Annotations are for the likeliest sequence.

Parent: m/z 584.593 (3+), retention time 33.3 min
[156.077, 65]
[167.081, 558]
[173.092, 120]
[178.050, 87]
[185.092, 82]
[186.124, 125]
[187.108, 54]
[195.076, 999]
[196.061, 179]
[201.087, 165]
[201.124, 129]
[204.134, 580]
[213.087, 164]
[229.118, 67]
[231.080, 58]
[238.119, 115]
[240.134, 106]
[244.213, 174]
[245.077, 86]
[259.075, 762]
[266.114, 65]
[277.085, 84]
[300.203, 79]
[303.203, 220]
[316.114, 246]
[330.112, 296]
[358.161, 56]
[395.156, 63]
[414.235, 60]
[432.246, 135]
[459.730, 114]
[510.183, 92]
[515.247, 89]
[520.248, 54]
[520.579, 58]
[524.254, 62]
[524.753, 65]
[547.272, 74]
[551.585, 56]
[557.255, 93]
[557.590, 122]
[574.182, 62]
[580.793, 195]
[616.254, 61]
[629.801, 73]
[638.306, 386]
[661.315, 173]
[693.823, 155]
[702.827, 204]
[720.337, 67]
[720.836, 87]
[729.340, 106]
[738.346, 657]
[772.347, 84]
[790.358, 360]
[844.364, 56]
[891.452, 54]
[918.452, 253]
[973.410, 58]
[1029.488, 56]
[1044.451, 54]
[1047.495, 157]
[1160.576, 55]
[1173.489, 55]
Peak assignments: 173.092 [int. AE-CO]; 186.124 [y2-H2O]; 187.108 [y2-NH3]; 201.087 [int. AE]; 201.124 [int. DL-CO]; 204.134 [y2]; 213.087 [b2-CH4SO]; 229.118 [int. DL]; 245.077 [int. ED]; 259.075 [b2-H2O]; 277.085 [b2]; 303.203 [y3]; 316.114 [int. AED]; 330.112 [b3-H2O]; 358.161 [int. EDL]; 414.235 [y4-H2O]; 432.246 [y4]; 459.730 [y8++]; 515.247 [y9-H2O++]; 524.254 [y9++]; 524.753 [y9++ isotope]; 547.272 [y5]; 574.182 [b5-H2O]; 580.793 [y10++]; 638.306 [y11++]; 661.315 [y6]; 693.823 [y12-H2O++]; 702.827 [y12++]; 729.340 [y13-H2O++]; 738.346 [y13++]; 772.347 [y7-H2O]; 790.358 [y7]; 918.452 [y8]; 1029.488 [y9-H2O]; 1047.495 [y9]; 1160.576 [y10]
Shortlist:
1. EM[Oxidation]AEDLEKENDEVGK	near certain
Mods: oxidation on M2
Elemental formula: C70H114N18O32S
Bonds covered: 12 of 14
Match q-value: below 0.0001
Neutral mass: 1750.757 Da

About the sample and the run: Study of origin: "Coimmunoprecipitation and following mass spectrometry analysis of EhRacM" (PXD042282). This sample is of Entamoeba histolytica HM-1:IMSS origin. Recorded for this sample: strain: HM-1:IMSS; material: trophozoites; genotype: HA-EhRacM overexpression; treatment: DSP crosslinking; medium: BIS medium; extract: anti-HA co-immunoprecipitation eluate. Digestion of the proteins employed trypsin. The peptides were measured on Orbitrap Fusion Lumos.